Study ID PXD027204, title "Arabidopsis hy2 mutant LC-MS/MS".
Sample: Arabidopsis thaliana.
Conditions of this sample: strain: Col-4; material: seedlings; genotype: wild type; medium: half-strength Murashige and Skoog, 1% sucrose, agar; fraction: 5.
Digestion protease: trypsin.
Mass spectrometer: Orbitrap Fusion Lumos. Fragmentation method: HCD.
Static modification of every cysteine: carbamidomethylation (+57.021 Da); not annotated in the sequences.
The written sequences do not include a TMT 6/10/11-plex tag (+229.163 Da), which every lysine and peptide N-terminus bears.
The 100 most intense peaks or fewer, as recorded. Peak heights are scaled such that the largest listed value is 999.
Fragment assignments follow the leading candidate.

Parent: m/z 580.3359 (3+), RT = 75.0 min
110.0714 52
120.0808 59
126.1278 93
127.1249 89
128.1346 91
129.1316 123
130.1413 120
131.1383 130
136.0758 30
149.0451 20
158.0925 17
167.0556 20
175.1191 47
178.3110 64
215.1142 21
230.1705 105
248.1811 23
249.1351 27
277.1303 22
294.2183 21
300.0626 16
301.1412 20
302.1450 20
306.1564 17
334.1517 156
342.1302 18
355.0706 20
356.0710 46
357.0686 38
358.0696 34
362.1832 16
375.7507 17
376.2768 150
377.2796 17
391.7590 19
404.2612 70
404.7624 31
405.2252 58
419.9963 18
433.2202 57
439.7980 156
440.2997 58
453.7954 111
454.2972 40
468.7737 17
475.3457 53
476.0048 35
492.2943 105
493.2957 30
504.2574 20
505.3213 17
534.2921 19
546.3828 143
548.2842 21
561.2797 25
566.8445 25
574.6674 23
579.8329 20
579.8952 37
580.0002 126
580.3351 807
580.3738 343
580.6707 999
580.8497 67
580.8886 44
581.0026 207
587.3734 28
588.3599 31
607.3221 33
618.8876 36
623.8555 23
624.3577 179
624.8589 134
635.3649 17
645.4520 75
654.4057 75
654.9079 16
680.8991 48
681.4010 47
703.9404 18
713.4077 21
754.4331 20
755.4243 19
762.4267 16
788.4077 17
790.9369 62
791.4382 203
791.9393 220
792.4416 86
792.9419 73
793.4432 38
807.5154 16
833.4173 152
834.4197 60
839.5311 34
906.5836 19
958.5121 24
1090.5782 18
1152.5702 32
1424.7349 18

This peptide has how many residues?
Peptide length = 11 residues.

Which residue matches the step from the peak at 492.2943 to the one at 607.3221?
For a gap of 115.0278, the match is aspartate (D), with residue mass 115.0269.

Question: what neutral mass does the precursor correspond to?
1737.986 Da, from (m/z − 1.00728) × 3.

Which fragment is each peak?
175.1191: y_1 +R
492.2943: y_4 +LFG
607.3221: y_5 +D
833.4173: y_7 +PE
1152.5702: y_10 +YGV
294.2183: b_1²⁺ +K
375.7507: b_2²⁺ +Y
807.5154: b_3 +G
404.2612: b_3²⁺
906.5836: b_4 +V
453.7954: b_4²⁺
566.8445: b_6²⁺ +PE
624.3577: b_7²⁺ +D
680.8991: b_8²⁺ +L
754.4331: b_9²⁺ +F
158.0925: y_1-NH3
215.1142: y_2-NH3
362.1832: y_3-NH3
580.3351: precursor³⁺
342.1302: internal PED
120.0808: immonium F
136.0758: immonium Y
230.1705: whole tag
126.1278: reporter
127.1249: reporter
128.1346: reporter
129.1316: reporter
130.1413: reporter
131.1383: reporter
404.7624: b_3²⁺ 13C
454.2972: b_4²⁺ 13C
493.2957: y_4 13C
580.6707: precursor³⁺ 13C
581.0026: precursor³⁺ 13C2
624.8589: b_7²⁺ 13C
681.4010: b_8²⁺ 13C
834.4197: y_7 13C

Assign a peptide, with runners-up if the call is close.
KYGVPEDLFGR
Certainty: confident